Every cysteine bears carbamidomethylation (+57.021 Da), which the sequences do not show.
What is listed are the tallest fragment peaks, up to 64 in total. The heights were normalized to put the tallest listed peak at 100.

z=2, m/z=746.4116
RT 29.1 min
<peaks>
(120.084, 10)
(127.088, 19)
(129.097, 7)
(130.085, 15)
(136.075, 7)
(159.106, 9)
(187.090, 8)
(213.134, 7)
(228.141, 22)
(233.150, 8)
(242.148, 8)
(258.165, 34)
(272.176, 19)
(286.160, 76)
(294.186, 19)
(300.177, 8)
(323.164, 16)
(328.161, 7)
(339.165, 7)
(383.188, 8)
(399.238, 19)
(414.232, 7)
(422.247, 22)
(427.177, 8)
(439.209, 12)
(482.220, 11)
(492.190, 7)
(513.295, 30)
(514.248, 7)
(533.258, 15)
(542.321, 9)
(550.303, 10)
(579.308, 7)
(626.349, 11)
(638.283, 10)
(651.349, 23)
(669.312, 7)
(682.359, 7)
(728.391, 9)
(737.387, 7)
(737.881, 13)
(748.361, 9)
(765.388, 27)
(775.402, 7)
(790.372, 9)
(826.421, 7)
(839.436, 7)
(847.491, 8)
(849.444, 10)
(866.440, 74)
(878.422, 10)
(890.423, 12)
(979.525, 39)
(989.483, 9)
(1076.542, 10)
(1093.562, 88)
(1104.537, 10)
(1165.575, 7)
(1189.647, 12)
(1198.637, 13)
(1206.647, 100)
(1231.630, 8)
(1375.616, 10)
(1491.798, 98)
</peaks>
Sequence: VWINLTNTQGAFK
Estimated confidence: confident, 99%
Other possibilities: n/a
Modifications: none; Elemental formula: C69H106N18O19; Precursor mass error: +13.7 ppm; Taxon: Flavobacterium johnsoniae
Peak labels: 294.186 = y(2), 422.247 = y(4), 550.303 = y(5), 651.349 = y(6), 765.388 = y(7), 383.188 = y(7)++, 866.440 = y(8), 979.525 = y(9), 1093.562 = y(10), 1206.647 = y(11), 286.160 = b(2), 399.238 = b(3), 513.295 = b(4), 626.349 = b(5), 1198.637 = b(11), 130.085 = y(1)-NH3, 533.258 = y(5)-NH3, 748.361 = y(7)-NH3, 849.444 = y(8)-NH3, 1076.542 = y(10)-NH3, 1189.647 = y(11)-NH3, 258.165 = a(2), 737.387 = precursor-H2O++, 737.881 = precursor-NH3++, 1491.798 = precursor, 272.176 = internal WI-CO, 300.177 = internal WI

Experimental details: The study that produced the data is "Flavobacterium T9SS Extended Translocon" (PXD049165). Source organism: Flavobacterium johnsoniae UW101. enzyme=trypsin. Data acquired on TripleTOF 5600.